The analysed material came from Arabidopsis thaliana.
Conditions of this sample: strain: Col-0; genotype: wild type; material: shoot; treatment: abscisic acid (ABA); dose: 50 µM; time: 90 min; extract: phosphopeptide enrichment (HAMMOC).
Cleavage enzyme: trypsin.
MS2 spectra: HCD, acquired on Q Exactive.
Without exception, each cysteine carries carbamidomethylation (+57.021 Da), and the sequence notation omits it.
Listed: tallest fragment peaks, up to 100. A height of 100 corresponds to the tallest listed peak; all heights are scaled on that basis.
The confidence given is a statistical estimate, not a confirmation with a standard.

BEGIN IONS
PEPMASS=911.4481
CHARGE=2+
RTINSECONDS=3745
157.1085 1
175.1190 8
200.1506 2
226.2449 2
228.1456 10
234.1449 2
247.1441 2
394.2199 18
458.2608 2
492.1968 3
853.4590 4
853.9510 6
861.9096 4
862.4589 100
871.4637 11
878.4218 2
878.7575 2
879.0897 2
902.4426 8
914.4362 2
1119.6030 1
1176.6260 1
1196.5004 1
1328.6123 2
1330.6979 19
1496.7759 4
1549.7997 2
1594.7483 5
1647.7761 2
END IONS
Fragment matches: 862.4589 prec-H3PO4^2; 1330.6979 y14; 394.2199 b4-H3PO4; 228.1456 b2; 902.4426 prec-H2O^2; 175.1190 y1; 1594.7483 y16; 1496.7759 y16-H3PO4; 492.1968 b4; 1647.7761 b17; 1549.7997 b17-H3PO4; 200.1506 a2; 1176.6260 y12; 157.1085 y1-H2O; 1119.6030 y11
Peptide candidates:
1. RAPS[+79.9663]PGGGSSTIVTLADR (confidence 0.90)
Precursor mass error: +1.9 ppm
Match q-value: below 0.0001
Order taken from the database: R1-A2, P3-S4, P5-G6, G8-D17